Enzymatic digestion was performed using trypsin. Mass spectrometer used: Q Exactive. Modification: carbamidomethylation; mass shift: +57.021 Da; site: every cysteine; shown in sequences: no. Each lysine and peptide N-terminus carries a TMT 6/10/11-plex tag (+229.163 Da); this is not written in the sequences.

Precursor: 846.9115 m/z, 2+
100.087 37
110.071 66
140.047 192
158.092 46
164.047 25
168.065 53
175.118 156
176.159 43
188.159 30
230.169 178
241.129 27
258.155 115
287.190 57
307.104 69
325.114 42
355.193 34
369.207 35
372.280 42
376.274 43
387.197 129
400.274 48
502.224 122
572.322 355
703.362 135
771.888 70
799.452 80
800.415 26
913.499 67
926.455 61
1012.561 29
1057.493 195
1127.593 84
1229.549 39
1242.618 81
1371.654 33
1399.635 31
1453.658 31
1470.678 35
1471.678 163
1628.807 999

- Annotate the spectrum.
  {"175.118": "y1 +R", "287.190": "b1 +G", "400.274": "b2 +L", "572.322": "b4 +GD", "703.362": "b5 +M", "800.415": "b6 +P", "913.499": "b7 +I", "1012.561": "b8 +V", "1127.593": "b9 +D", "1242.618": "b10 +D", "1371.654": "b11 +E", "158.092": "y1-NH3", "258.155": "y2-CH4SO", "387.197": "y3-CH4SO", "502.224": "y4-CH4SO", "926.455": "y8-CH4SO", "1057.493": "y9-CH4SO", "1229.549": "y11-CH4SO", "372.280": "a2", "230.169": "intact tag"}

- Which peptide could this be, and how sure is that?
  GLGDMPIVDDEM(ox)R
Assignment confidence: 99%